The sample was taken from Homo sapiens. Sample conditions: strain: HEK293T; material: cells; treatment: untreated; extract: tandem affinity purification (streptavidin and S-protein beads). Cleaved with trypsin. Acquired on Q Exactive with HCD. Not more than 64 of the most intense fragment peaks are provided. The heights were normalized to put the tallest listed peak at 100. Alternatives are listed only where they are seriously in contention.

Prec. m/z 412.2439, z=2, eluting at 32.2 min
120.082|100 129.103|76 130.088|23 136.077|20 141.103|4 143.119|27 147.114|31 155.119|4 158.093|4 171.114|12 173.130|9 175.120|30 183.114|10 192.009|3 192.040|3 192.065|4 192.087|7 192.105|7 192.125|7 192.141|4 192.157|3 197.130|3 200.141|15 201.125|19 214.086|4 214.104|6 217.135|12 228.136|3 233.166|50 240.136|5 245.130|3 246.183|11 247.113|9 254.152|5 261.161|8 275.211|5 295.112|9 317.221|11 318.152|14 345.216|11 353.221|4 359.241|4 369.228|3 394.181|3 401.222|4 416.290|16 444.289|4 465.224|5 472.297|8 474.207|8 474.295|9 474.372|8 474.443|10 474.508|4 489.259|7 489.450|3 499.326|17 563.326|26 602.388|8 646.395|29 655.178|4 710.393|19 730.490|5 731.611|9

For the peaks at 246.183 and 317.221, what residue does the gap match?
The distance between the peaks is 71.038, which fits the residue mass of alanine (A), 71.037.

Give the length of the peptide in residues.
Residue count: 7.

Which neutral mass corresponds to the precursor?
Subtract 1.00728 from the m/z and multiply the result by 2: 822.473 Da.

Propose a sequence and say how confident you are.
LFM(+15.99)VAVK, probability 99%

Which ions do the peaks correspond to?
| m/z | ion |
|---|---|
| 120.082 | imm. F |
| 129.103 | y1-H2O |
| 130.088 | y1-NH3 |
| 147.114 | y1 |
| 233.166 | a2 |
| 246.183 | y2 |
| 261.161 | b2 |
| 317.221 | y3 |
| 318.152 | internal M(+15.99)VA |
| 394.181 | internal FM(+15.99)V |
| 416.290 | y4 |
| 465.224 | internal FM(+15.99)VA |
| 489.259 | b4-H2O |
| 499.326 | y5-CH4SO |
| 563.326 | y5 |
| 646.395 | y6-CH4SO |
| 710.393 | y6 |